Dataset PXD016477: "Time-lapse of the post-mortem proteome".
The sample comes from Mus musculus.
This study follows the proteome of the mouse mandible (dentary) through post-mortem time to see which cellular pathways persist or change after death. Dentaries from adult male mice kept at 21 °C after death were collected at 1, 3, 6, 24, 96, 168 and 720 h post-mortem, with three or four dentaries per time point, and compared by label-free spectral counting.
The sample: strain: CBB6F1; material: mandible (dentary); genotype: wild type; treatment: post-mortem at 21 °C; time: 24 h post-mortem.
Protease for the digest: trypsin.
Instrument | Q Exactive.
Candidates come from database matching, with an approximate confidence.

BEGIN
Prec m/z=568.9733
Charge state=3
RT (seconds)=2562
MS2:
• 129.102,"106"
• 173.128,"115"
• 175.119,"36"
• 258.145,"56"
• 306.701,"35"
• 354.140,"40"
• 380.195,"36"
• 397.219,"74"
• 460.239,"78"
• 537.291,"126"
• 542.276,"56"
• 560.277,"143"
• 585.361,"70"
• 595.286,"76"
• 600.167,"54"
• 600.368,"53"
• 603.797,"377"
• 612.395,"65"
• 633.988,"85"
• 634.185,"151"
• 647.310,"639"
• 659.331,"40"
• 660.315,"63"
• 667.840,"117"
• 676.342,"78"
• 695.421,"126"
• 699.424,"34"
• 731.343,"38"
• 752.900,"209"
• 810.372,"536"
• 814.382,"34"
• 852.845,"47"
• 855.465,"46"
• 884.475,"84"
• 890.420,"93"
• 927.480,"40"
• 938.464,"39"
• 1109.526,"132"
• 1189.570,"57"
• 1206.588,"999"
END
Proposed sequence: SLGLKPGNKYSAQGER
Match confidence: high
Modified residues: none
Elemental formula: C73H121N23O24
Intensity explained: 70%
Backbone bonds with an ion: 10 of 15
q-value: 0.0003
Source protein: Eukaryotic translation elongation factor 1 epsilon-1 (Eef1e1, Q9D1M4)
Protein positions: 13-28
Species: Mus musculus
Residues whose order the peaks leave open: S1-L2, G7-N8, A12-E15
Identified fragments:
a2 173.13
y1 175.12
b3 258.15
internal-KPGN 397.22
y5-H2O 542.28
y5 560.28
y11-NH3^2+ 595.29
y11^2+ 603.80
y6 647.31
y12-NH3^2+ 659.33
y12^2+ 667.84
y14^2+ 752.90
y7 810.37
y8 938.46
y10 1109.53
y11-NH3 1189.57
y11 1206.59